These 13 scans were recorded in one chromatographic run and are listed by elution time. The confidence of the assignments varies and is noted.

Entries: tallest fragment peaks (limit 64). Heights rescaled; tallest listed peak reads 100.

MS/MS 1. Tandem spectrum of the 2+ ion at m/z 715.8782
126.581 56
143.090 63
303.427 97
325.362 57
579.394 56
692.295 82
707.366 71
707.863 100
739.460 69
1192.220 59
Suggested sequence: YRQEDHKVTVR
Confidence: tentative
Assigned peaks: 692.295: b5; 707.366: precursor-17^2+; 707.863: precursor-17^2+ isotope; 739.460: y6

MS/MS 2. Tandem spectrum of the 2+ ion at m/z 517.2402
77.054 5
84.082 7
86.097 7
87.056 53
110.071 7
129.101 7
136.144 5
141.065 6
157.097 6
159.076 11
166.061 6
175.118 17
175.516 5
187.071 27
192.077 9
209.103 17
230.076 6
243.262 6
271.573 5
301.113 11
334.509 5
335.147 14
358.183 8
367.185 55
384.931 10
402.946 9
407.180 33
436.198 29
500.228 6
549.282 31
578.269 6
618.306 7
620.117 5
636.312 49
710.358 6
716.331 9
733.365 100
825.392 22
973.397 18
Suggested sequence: ADNPSLTC[Carbamidomethyl]R
Confidence: firm
Protein match: Riboflavin biosynthesis protein RibD (BATR1942_09520, A0ABN3ZES1); Residues: 198-206
Assigned peaks: 86.097: imm(L/I); 87.056: imm(N); 159.076: a2; 175.118: y1; 187.071: b2; 230.076: int. DN; 301.113: b3; 335.147: y2; 358.183: y6-18^2+; 367.185: y6^2+; 436.198: y3; 549.282: y4; 618.306: y5-18; 636.312: y5; 716.331: y6-17; 733.365: y6

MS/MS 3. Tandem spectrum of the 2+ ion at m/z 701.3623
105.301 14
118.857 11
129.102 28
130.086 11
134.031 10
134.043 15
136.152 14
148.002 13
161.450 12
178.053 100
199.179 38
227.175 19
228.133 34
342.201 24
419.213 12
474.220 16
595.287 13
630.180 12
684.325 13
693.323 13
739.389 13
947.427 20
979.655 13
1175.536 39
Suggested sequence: LIDITNHGGYNGK
Confidence: good
Protein match: Lipoprotein component of the germination receptor B (BATR1942_15795, A0ABM5M1Q7); Residues: 157-169
Assigned peaks: 129.102: y1-18; 130.086: y1-17; 199.179: a2; 227.175: b2; 342.201: b3; 474.220: y9^2+; 595.287: y6; 947.427: y9; 1175.536: y11

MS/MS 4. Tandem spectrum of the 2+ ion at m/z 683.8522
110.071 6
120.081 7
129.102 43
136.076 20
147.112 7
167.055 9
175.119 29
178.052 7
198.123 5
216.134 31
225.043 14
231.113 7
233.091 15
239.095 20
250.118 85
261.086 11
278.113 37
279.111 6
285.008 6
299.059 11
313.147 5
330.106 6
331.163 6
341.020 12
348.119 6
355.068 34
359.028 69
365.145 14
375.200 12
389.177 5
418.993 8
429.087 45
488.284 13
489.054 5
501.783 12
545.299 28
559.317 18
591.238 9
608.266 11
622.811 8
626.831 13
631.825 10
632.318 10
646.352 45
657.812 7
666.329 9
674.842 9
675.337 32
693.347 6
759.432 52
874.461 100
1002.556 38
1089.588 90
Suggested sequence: NYSKDLSALAER
Confidence: firm
Protein match: Metal-dependent hydrolase (BATR1942_01415, A0ABM5LTS1); Residues: 249-260
Assigned peaks: 136.076: imm(Y); 175.119: y1; 198.123: int. SK-18; 216.134: int. SK; 250.118: a2; 261.086: b2-17; 278.113: b2; 331.163: int. SKD; 348.119: b3-17; 365.145: b3; 375.200: y3; 488.284: y4; 501.783: y9^2+; 545.299: y10^2+; 559.317: y5; 591.238: b5-17; 608.266: b5; 626.831: y11^2+; 646.352: y6; 674.842: precursor-18^2+; 675.337: precursor-17^2+; 759.432: y7; 874.461: y8; 1002.556: y9; 1089.588: y10

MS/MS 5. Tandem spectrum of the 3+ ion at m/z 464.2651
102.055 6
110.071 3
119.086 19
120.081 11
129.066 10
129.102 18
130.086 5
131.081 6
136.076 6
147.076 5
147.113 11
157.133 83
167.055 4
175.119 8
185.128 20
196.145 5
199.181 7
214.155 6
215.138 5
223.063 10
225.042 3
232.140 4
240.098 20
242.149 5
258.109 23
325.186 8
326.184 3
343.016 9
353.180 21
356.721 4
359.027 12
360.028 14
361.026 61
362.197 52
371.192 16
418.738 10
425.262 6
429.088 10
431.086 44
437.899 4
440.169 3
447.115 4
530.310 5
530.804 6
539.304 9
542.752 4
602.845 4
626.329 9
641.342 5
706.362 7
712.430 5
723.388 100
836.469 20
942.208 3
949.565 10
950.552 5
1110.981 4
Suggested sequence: AIEQILPSNHIR
Confidence: firm
Protein match: Diaminopimelate decarboxylase (lysA, A0ABM5LYD0); Residues: 189-200
Assigned peaks: 102.055: imm(E); 110.071: imm(H); 157.133: a2; 175.119: y1; 185.128: b2; 214.155: int. QI-28; 240.098: int. EQ-18; 242.149: int. QI; 258.109: int. EQ; 353.180: int. IEQ-18; 362.197: y6^2+; 371.192: int. IEQ; 418.738: y7^2+; 425.262: y3; 530.310: y9-18^2+; 530.804: y9-17^2+; 539.304: y4; 626.329: y5; 706.362: y6-17; 723.388: y6; 836.469: y7; 949.565: y8

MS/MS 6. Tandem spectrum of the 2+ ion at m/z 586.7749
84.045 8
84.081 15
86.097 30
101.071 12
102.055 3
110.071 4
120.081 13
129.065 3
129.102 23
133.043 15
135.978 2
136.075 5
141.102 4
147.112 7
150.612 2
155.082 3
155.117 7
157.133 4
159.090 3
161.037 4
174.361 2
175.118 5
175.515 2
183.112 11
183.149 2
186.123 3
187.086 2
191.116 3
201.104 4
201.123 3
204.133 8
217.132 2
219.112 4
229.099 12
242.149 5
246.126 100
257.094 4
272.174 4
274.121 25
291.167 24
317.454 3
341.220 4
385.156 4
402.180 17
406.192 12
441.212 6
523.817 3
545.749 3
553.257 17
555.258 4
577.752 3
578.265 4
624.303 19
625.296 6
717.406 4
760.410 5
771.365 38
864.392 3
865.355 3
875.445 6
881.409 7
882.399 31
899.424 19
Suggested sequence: C[Carbamidomethyl]LQFAFDSGK
Confidence: firm
Protein match: 1-deoxy-D-xylulose 5-phosphate reductoisomerase (dxr, A0ABM5LWK5); Residues: 306-315
Assigned peaks: 84.045: imm(Q-17); 84.081: imm(K-17); 86.097: imm(L/I); 101.071: imm(Q); 120.081: imm(F); 129.102: y1-18; 133.043: a1; 147.112: y1; 186.123: y2-18; 191.116: int. FA-28; 204.133: y2; 219.112: int. FA; 242.149: int. LQ; 246.126: a2; 274.121: b2; 291.167: y3; 385.156: b3-17; 402.180: b3; 406.192: y4; 441.212: y8-18^2+; 553.257: y5; 578.265: precursor-17^2+; 624.303: y6; 771.365: y7; 865.355: b7-17; 881.409: y8-18; 882.399: y8-17; 899.424: y8

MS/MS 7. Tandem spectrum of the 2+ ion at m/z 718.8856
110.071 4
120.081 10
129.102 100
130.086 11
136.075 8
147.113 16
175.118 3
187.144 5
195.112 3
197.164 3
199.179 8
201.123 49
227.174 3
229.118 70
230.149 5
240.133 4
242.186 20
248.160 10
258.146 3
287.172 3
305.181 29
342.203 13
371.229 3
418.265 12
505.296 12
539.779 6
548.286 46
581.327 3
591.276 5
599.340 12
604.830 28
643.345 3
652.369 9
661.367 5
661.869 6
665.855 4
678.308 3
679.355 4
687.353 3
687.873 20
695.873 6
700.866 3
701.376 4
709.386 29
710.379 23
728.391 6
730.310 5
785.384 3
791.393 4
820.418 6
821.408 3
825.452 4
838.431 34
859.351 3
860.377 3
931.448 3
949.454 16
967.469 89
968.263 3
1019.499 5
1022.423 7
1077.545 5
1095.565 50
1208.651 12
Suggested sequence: DLLKEEGFSLGTK
Confidence: firm
Protein match: Stage V sporulation protein AD (BATR1942_09985, A0ABM5LYG5); Residues: 245-257
Assigned peaks: 120.081: imm(F); 129.102: y1-18; 130.086: y1-17; 147.113: y1; 199.179: int. LL-28; 201.123: a2; 227.174: int. LL; 229.118: b2; 230.149: y2-18; 240.133: int. KE-18; 242.186: int. LK; 248.160: y2; 258.146: int. KE; 287.172: y3-18; 305.181: y3; 342.203: b3; 371.229: int. LKE; 418.265: y4; 505.296: y5; 539.779: y10-17^2+; 548.286: y10^2+; 581.327: b5-18; 599.340: b5; 604.830: y11^2+; 652.369: y6; 661.367: y12^2+; 661.869: y12^2+ isotope; 709.386: y7; 820.418: y8-18; 821.408: y8-17; 838.431: y8; 949.454: y9-18; 967.469: y9; 1019.499: b9; 1077.545: y10-18; 1095.565: y10; 1208.651: y11

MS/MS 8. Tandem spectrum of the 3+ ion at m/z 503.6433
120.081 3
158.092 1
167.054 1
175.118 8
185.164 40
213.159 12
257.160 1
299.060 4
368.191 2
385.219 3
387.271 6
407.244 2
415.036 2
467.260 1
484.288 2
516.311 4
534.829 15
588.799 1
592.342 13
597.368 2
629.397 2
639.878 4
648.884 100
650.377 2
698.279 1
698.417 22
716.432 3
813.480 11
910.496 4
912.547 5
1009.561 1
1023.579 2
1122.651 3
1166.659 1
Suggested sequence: LVIDRVPSLEIVR
Confidence: firm
Protein match: Glutamate-1-semialdehyde 2,1-aminomutase (hemL, A0ABM5LZJ0); Residues: 101-113
Assigned peaks: 158.092: y1-17; 175.118: y1; 185.164: a2; 213.159: b2; 257.160: y2-17; 385.219: int. IDR; 387.271: y3; 407.244: y7^2+; 484.288: int. VIDR; 516.311: y4; 534.829: y9^2+; 592.342: y10^2+; 597.368: b5; 629.397: y5; 639.878: y11-18^2+; 648.884: y11^2+; 698.417: y12^2+; 716.432: y6; 813.480: y7; 912.547: y8; 1122.651: b10; 1166.659: y10-17

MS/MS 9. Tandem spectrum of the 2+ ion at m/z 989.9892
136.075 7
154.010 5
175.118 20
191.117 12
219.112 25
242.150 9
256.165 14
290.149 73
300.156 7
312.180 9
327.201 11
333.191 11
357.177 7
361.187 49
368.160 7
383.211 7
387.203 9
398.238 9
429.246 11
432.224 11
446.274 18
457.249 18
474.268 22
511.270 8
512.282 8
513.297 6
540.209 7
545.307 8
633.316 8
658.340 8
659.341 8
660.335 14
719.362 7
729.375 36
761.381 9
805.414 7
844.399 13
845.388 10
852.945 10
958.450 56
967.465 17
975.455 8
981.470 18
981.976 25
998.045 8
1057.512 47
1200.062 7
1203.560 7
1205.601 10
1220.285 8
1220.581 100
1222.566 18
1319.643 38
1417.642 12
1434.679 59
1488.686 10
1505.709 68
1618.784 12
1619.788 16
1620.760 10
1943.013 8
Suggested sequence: AFAALADVYVNDAFGAAHR
Confidence: firm
Protein match: Phosphoglycerate kinase (pgk, A0ABM5M189); Residues: 133-151
Assigned peaks: 136.075: imm(Y); 175.118: y1; 191.117: a2; 219.112: b2; 256.165: int. AAL; 290.149: b3; 300.156: int. LAD; 312.180: y2; 327.201: int. AALA; 333.191: a4; 361.187: b4; 383.211: y3; 446.274: a5; 474.268: b5; 511.270: y5; 545.307: b6; 658.340: y6; 660.335: b7; 729.375: y7; 844.399: y8; 958.450: y9; 981.470: precursor-17^2+; 981.976: precursor-17^2+ isotope; 1057.512: y10; 1203.560: y11-17; 1220.581: y11; 1319.643: y12; 1417.642: y13-17; 1434.679: y13; 1488.686: y14-17; 1505.709: y14; 1618.784: y15; 1619.788: y15 isotope

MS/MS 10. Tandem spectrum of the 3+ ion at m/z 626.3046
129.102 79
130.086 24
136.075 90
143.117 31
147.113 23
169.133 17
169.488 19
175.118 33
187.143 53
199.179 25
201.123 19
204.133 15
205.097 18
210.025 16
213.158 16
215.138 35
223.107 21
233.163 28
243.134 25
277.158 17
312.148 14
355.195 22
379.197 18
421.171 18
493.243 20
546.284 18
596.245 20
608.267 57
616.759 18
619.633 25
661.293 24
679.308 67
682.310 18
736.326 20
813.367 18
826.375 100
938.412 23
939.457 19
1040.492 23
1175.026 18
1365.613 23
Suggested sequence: ESSYVTGITLFADGGMTK
Confidence: good
Protein match: Glucose-1-dehydrogenase (BATR1942_20675, A0ABM5M4J9); Residues: 235-252
Assigned peaks: 129.102: y1-18; 130.086: y1-17; 136.075: imm(Y); 147.113: y1; 379.197: y3; 493.243: y5; 608.267: y6; 661.293: y7-18; 679.308: y7; 826.375: y8; 939.457: y9; 1040.492: y10

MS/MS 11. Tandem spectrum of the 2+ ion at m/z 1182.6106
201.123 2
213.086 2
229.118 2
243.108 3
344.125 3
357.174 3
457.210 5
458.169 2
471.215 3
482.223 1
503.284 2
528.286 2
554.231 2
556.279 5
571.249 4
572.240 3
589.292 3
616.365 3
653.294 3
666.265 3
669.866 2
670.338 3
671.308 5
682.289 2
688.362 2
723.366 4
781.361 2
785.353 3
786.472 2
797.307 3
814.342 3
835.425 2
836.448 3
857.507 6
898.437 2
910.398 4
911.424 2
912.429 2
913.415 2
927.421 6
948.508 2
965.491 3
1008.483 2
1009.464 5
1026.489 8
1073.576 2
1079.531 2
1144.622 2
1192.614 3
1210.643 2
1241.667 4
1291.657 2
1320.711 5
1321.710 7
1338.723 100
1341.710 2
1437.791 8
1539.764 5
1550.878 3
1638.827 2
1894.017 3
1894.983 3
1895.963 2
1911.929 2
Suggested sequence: DLQNPDMLVPPATDAGIIENLK
Confidence: firm
Protein match: OxdC1 (BATR1942_09125, A0ABM5LXZ9); Residues: 34-55
Assigned peaks: 201.123: a2; 213.086: int. PD; 229.118: b2; 243.108: int. QN; 344.125: int. PDM; 357.174: b3; 457.210: int. PDML; 458.169: int. NPDM; 471.215: b4; 482.223: int. PPATD; 503.284: y4; 556.279: int. PDMLV; 616.365: y5; 666.265: b6-17; 669.866: y13^2+; 786.472: y7; 797.307: b7-17; 814.342: b7; 857.507: y8; 910.398: b8-17; 927.421: b8; 1008.483: b9-18; 1009.464: b9-17; 1026.489: b9; 1073.576: y10; 1144.622: y11; 1241.667: y12; 1320.711: y13-18; 1321.710: y13-17; 1338.723: y13; 1437.791: y14; 1550.878: y15

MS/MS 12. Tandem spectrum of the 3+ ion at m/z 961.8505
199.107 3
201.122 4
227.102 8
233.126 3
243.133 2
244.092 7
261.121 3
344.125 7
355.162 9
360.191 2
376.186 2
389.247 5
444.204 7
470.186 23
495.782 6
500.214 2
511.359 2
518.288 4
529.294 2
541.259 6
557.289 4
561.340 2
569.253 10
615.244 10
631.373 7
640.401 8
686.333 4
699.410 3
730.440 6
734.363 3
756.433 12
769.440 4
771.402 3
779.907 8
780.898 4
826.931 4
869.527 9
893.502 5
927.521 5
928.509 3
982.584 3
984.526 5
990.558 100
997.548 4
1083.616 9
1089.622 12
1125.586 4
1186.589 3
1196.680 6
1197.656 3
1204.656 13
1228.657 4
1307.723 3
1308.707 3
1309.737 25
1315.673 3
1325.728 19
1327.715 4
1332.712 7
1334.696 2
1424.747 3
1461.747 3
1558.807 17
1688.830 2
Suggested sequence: SLQDIEKLGVLEPEQDVPYVLETIR
Confidence: firm
Protein match: Uroporphyrinogen decarboxylase (hemE, A0ABM5LUQ1); Residues: 104-128
Assigned peaks: 199.107: int. EP-28; 201.122: b2; 227.102: int. EP; 233.126: int. PY-28; 243.133: int. IE; 244.092: int. QD; 261.121: int. PY; 355.162: int. PEQ; 360.191: int. VPY; 389.247: y3; 444.204: b4; 470.186: int. PEQD; 495.782: y8^2+; 518.288: y4; 529.294: a5; 557.289: b5; 569.253: int. PEQDV; 631.373: y5; 686.333: b6; 730.440: y6; 771.402: y13-17^2+; 779.907: y13^2+; 893.502: y7; 927.521: b8; 984.526: b9; 990.558: y8; 1089.622: y9; 1196.680: b11; 1204.656: y10; 1307.723: b12-18; 1308.707: b12-17; 1315.673: y11-17; 1325.728: b12; 1332.712: y11; 1461.747: y12; 1558.807: y13

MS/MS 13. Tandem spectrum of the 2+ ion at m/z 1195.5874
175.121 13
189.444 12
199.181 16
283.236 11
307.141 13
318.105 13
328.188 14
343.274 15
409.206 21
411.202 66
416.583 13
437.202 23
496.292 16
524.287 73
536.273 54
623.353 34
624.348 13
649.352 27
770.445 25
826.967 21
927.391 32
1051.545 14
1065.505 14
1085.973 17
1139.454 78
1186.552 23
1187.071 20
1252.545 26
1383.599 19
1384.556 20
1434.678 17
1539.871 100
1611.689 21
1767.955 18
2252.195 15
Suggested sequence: QPDIVLLDIMLPDGEGYDVC[Carbamidomethyl]K
Confidence: good
Protein match: YvrH (BATR1942_18425, A0ABM5M366); Residues: 50-70
Assigned peaks: 307.141: y2; 437.202: b4-17; 536.273: b5-17; 649.352: b6-17; 927.391: y8; 1139.454: y10; 1186.552: precursor-18^2+; 1187.071: precursor-17^2+; 1252.545: y11; 1383.599: y12; 1611.689: y14

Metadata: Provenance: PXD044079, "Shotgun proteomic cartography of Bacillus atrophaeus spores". Organism of origin: Bacillus atrophaeus ATCC 9372. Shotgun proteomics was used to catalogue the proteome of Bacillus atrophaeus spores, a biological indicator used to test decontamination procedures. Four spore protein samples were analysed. Experimental condition: strain: ATCC 9372; material: spores; extract: SDS-PAGE single band, trypsin digest. Digestion of the proteins employed trypsin. Measured on Q Exactive HF.